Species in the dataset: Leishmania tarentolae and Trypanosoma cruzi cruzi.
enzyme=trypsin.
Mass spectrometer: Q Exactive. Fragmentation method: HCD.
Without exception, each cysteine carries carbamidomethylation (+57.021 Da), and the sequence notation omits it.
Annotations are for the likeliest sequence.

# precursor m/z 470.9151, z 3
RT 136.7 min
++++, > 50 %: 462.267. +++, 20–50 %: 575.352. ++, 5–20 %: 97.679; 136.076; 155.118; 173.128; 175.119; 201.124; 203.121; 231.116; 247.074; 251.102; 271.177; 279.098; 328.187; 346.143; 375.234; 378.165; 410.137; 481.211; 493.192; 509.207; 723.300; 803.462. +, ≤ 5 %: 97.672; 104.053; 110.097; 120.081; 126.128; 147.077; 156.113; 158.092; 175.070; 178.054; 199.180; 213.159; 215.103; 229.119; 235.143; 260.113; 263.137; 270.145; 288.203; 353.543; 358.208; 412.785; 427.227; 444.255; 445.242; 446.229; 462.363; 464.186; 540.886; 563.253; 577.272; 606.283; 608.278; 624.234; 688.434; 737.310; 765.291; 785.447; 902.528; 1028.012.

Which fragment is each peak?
{"104.05": "imm M", "136.08": "imm Y", "147.08": "int(SS-CO)", "158.09": "y1-NH3", "173.13": "int(IS-CO)", "175.07": "int(SS)", "175.12": "y1", "201.12": "int(IS)", "203.12": "a2", "215.10": "int(VD)", "229.12": "int(DL)", "231.12": "b2", "235.14": "int(YV-CO)", "247.07": "int(MD)", "251.10": "int(DY-CO)", "263.14": "int(YV)", "271.18": "y2-NH3", "279.10": "int(DY)", "288.20": "y2", "328.19": "int(VDL)", "346.14": "b3", "358.21": "y3-NH3", "375.23": "y3", "378.17": "int(DYV)", "410.14": "int(MDY)", "444.26": "y4-H2O", "445.24": "y4-NH3", "462.27": "y4", "481.21": "a4", "493.19": "int(DYVD)", "509.21": "b4", "575.35": "y5", "608.28": "b5", "688.43": "y6", "723.30": "b6", "785.45": "y7-H2O", "803.46": "y7", "902.53": "y8"}

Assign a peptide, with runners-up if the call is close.
  VMDYVDLISSLR: very high, 99%

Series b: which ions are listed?
b2, b3, b4, b5 and b6.